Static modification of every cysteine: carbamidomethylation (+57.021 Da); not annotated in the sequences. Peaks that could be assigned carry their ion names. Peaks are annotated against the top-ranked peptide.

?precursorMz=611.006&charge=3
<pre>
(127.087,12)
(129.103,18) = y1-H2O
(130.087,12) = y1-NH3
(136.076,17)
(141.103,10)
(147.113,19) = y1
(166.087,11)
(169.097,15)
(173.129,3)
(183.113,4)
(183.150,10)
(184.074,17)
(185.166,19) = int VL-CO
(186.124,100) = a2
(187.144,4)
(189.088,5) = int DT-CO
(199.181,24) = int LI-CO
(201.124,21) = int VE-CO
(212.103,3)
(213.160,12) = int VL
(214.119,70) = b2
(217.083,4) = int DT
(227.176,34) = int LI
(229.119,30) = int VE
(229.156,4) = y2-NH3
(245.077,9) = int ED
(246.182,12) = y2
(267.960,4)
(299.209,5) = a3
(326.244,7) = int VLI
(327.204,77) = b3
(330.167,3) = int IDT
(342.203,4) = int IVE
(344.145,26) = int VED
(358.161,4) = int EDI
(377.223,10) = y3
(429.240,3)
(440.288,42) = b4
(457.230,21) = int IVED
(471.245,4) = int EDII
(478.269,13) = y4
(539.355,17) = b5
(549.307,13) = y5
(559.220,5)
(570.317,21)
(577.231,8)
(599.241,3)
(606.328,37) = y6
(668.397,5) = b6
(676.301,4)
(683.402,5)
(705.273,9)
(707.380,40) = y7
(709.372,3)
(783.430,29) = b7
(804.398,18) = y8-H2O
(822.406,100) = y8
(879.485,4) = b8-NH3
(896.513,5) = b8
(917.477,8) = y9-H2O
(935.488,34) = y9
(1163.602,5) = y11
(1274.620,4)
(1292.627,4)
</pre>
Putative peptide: NVLIVEDIIDTGATMVK
Conf.: 99%
Alternative assignments: none
Modified residues: none
Backbone bonds with an ion: 15 of 16
Protein: Hypoxanthine phosphoribosyltransferase (NEMVEDRAFT_v1g131270, A7STM7)
Residues: 119-135
Protein's organism: Nematostella vectensis
Stretches of unproven order: N1-V2

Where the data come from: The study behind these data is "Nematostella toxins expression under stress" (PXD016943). The biological material was derived from Nematostella vectensis. Recorded for this sample: material: whole polyps (3 females pooled); strain: North Carolina population; treatment: control (20 °C, normal conditions). Proteins were digested with trypsin. Fragment spectra were generated by HCD and measured on Q Exactive.